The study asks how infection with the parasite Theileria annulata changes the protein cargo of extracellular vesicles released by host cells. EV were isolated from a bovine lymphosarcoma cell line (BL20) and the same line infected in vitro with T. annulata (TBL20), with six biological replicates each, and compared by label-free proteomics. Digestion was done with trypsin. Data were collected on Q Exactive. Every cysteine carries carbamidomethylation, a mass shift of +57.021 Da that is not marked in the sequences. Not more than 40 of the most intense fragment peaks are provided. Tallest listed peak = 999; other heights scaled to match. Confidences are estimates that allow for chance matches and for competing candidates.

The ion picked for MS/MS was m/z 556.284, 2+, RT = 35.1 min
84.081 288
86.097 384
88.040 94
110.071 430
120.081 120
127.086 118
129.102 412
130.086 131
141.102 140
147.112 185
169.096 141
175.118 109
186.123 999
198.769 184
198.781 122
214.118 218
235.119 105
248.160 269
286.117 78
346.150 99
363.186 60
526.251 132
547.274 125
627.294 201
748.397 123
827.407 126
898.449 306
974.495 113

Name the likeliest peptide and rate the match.
  NVASLTYDTK	near certain

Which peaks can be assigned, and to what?
y1 +K = 147.112; y2 +T = 248.160; y3 +D = 363.186; y4 +Y = 526.251; y5 +T = 627.294; y7 +SL = 827.407; y8 +A = 898.449; b2 +NV = 214.118; y1-H2O = 129.102; y1-NH3 = 130.086; a2 = 186.123; p-H2O^2 = 547.274; imm. K-NH3 = 84.081; imm. L/I = 86.097; imm. D = 88.040

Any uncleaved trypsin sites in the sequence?
Count: 0.

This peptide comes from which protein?
Complement component C9 (C9, Q3MHN2), residues 196 to 205.